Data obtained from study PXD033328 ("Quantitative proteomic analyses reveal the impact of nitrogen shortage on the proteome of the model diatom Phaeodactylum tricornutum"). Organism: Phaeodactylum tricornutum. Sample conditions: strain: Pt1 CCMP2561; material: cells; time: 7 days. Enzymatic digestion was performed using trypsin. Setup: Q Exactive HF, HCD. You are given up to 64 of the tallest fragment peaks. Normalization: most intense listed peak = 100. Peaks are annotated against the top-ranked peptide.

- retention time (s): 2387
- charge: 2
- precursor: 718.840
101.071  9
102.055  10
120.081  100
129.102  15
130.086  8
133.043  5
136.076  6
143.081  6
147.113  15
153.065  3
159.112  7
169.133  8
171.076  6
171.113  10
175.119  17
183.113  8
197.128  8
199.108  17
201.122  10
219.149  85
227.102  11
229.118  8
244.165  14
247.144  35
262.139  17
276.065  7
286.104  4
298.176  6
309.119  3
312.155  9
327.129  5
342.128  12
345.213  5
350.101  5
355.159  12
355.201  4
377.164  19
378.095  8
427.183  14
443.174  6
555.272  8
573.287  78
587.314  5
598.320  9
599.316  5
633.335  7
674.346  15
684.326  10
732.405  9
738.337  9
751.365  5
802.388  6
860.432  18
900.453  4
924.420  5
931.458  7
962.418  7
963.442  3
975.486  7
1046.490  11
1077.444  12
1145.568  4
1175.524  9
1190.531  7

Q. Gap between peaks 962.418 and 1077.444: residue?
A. A difference of 115.026 is observed; it matches aspartate (D), residue mass 115.027.

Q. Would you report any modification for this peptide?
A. Yes, it has carbamidomethylation on C5.

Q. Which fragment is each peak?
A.
m/z 147.113: y1 +K
m/z 262.139: y2 +D
m/z 377.164: y3 +D
m/z 573.287: y5 +PV
m/z 802.388: y7 +TQ
m/z 962.418: y8 +C[+57.0215]
m/z 1077.444: y9 +D
m/z 1190.531: y10 +I
m/z 247.144: b2 +FV
m/z 1175.524: b10
m/z 129.102: y1-H2O
m/z 130.086: y1-NH3
m/z 555.272: y5-H2O
m/z 684.326: y6-NH3
m/z 219.149: a2
m/z 169.133: internal PV-CO
m/z 197.128: internal PV
m/z 201.122: internal ID-CO
m/z 229.118: internal ID
m/z 276.065: internal DC[+57.0215]
m/z 312.155: internal PVD
m/z 427.183: internal PVDD
m/z 101.071: Q immonium
m/z 120.081: F immonium
m/z 133.043: C(cam) immonium

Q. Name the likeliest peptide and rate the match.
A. FVIDC[+57.0215]TQPVDDK
Posterior probability: 0.99

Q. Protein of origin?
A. Large ribosomal subunit protein eL22 (PTTT1_LOCUS20354, A0A8J9S5Z7), residues 10 to 21.

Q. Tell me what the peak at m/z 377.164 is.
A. The m/z 377.164 peak is y3, meaning the last 3 residues (DDK), charge 1+.

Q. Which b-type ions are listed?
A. b2 and b10.

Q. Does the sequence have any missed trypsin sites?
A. None were missed.